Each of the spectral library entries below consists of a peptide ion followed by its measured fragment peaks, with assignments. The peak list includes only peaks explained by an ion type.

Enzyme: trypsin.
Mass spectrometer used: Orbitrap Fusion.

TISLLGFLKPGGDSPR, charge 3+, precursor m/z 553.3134
173.128: 6 <int(IS-CO)>,
175.118: 5 <y1>,
187.144: 86 <a2>,
197.128: 2 <b2-H2O>,
201.123: 7 <int(IS)>,
215.139: 19 <b2>,
242.186: 6 <int(LK)>,
284.160: 10 <b3-H2O>,
302.172: 6 <b3>,
314.208: 2 <int(ISL)>,
318.181: 9 <int(LGF)>,
343.166: 8 <y7^2>,
359.204: 17 <y3>,
371.229: 3 <int(SLLG)>,
387.260: 2 <a4>,
397.245: 11 <b4-H2O>,
407.214: 9 <y8^2>,
415.256: 5 <b4>,
431.268: 2 <int(LLGF)>,
463.753: 2 <y9^2>,
537.287: 5 <y10^2>,
565.801: 35 <y11^2>,
588.275: 5 <y6>,
622.343: 22 <y12^2>,
678.884: 8 <y13^2>,
679.387: 9 <y13^2 M+1>,
685.325: 85 <y7>,
713.401: 2 <y14-H2O^2>,
713.903: 3 <y14-H2O^2 M+1>,
722.401: 100 <y14^2>,
813.419: 13 <y8>,
926.501: 10 <y9>,
1130.588: 7 <y11>
Estimated confidence: near certain, 99%

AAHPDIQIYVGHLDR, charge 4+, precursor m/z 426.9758
175.118: 21 <y1>,
195.087: 9 <int(GH)>,
209.102: 5 <int(AH)>,
213.086: 6 <int(PD)>,
235.143: 28 <int(YV-CO)>,
246.613: 8 <b5^2>,
249.159: 19 <int(IY-CO)>,
262.129: 9 <b3-H2O>,
263.137: 6 <int(YV)>,
270.647: 20 <y4^2>,
277.153: 11 <int(IY)>,
280.140: 40 <b3>,
290.147: 6 <y2>,
294.156: 3 <int(VGH)>,
299.158: 30 <y5^2>,
308.172: 3 <int(GHL)>,
348.692: 32 <y6^2>,
350.145: 7 <int(HPD)>,
367.183: 4 <b7^2>,
403.229: 22 <y3>,
421.182: 4 <int(AHPD)>,
430.223: 33 <y7^2>,
486.766: 16 <y8^2>,
492.220: 62 <b5>,
540.289: 15 <y4>,
541.790: 7 <y9-H2O^2>,
542.283: 21 <y9-NH3^2>,
577.309: 14 <a6>,
597.310: 100 <y5>,
605.304: 37 <b6>,
696.378: 52 <y6>,
733.363: 28 <b7>,
859.442: 26 <y7>
Estimated confidence: near certain, 99%

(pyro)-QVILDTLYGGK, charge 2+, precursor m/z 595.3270
129.102: 13 <y1-H2O>,
130.086: 3 <y1-NH3>,
136.075: 5 <immonium Y>,
147.112: 6 <y1>,
183.112: 11 <a2>,
199.180: 19 <int(IL-CO)>,
201.123: 4 <int(LD-CO)>,
204.133: 7 <y2>,
211.106: 3 <b2>,
217.081: 5 <int(DT)>,
227.174: 9 <int(IL)>,
229.116: 3 <int(LD)>,
261.155: 29 <y3>,
296.196: 15 <a3>,
312.154: 10 <int(LDT-H2O)>,
324.191: 31 <b3>,
330.165: 8 <int(LDT)>,
342.203: 8 <int(ILD)>,
409.278: 5 <a4>,
424.218: 37 <y4>,
437.274: 8 <b4>,
537.301: 14 <y5>,
635.337: 8 <b6-H2O>,
638.349: 39 <y6>,
653.348: 6 <b6>,
735.365: 13 <y7-H2O>,
753.376: 100 <y7>,
848.448: 8 <y8-H2O>,
866.461: 61 <y8>
Estimated confidence: near certain, 99%

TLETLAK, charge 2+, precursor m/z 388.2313
86.096: 20 <immonium L/I>,
102.055: 2 <immonium E>,
129.102: 16 <y1-H2O>,
130.086: 6 <y1-NH3>,
147.113: 12 <y1>,
187.144: 100 <a2>,
197.128: 3 <b2-H2O>,
200.139: 4 <y2-H2O>,
203.102: 1 <int(ET-CO)>,
213.087: 4 <int(ET-H2O)>,
215.139: 16 <b2>,
218.150: 16 <y2>,
231.097: 3 <int(ET)>,
243.134: 2 <int(LE)>,
286.179: 1 <int(TLA)>,
326.171: 10 <b3-H2O>,
328.703: 1 <y6-H2O^2>,
331.234: 7 <y3>,
337.707: 1 <y6^2>,
344.182: 7 <b3>,
415.217: 3 <int(ETLA)>,
432.282: 13 <y4>,
543.314: 13 <y5-H2O>,
561.323: 47 <y5>,
674.408: 10 <y6>
Estimated confidence: near certain, 99%